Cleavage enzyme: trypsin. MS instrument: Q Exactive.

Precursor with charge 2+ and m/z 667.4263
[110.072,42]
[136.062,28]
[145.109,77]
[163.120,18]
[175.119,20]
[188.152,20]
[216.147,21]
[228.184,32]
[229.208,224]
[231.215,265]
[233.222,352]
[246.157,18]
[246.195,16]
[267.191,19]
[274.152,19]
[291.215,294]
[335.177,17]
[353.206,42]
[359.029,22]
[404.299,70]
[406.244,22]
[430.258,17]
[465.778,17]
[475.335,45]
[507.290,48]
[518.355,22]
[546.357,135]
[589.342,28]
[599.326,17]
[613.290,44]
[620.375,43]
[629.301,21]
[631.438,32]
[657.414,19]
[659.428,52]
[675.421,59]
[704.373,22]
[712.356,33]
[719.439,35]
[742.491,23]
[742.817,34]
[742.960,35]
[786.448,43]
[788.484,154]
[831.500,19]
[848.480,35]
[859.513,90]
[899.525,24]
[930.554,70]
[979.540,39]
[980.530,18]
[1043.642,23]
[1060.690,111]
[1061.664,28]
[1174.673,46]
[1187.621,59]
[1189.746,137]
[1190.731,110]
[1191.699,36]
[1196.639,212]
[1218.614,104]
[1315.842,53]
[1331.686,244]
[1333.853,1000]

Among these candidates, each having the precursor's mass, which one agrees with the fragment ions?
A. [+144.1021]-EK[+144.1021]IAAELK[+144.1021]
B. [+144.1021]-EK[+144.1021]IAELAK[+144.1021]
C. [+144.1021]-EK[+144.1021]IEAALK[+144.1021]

C, i.e. [+144.1021]-EK[+144.1021]IEAALK[+144.1021].

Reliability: 99%
What each peak is:
* 291.22 = y1
* 404.30 = y2
* 475.34 = y3
* 675.42 = y5
* 1060.69 = y7
* 274.15 = b1
* 546.36 = b2
* 659.43 = b3
* 788.48 = b4
* 859.51 = b5
* 430.26 = b5^2
* 930.55 = b6
* 465.78 = b6^2
* 1043.64 = b7
* 657.41 = y5-H2O
* 246.16 = a1
* 518.36 = a2
* 631.44 = a3
* 145.11 = cleaved tag